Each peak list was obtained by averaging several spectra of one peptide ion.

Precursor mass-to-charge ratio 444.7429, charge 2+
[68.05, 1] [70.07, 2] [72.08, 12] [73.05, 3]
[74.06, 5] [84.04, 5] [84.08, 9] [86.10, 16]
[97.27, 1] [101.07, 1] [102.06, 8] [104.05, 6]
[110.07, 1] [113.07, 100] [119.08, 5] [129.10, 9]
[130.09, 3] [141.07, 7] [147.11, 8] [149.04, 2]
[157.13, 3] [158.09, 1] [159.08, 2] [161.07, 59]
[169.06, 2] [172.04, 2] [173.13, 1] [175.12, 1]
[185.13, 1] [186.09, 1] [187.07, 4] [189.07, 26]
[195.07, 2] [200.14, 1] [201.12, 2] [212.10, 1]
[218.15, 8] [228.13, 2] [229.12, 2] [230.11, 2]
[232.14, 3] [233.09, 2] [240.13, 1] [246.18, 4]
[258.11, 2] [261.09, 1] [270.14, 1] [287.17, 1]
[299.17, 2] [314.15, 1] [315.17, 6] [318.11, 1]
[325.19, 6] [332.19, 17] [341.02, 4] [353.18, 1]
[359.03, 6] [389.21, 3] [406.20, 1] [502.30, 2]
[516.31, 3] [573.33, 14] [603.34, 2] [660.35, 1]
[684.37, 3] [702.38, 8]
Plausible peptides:
1. ADVTLGGGAK 0.99
Formula: C37H65N11O14; Monoisotopic mass: 887.4712 Da; Intensity explained: 27%; Backbone bonds with an ion: 7 of 9; Species: Escherichia coli; Stretches of unproven order: A1-D2
What each peak is:
72.08,imm(V)
74.06,imm(T)
84.08,imm(K-NH3)
86.10,imm(L/I)
129.10,y1-H2O
130.09,y1-NH3
147.11,y1
159.08,a2
169.06,b2-H2O
186.09,internal GGA
187.07,b2
200.14,y2-H2O
201.12,y2-NH3
218.15,y2
228.13,internal LGG
315.17,y4-NH3
332.19,y4
389.21,y5
502.30,y6
603.34,y7

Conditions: The sample was obtained from Escherichia coli. The method of fragmentation was HCD.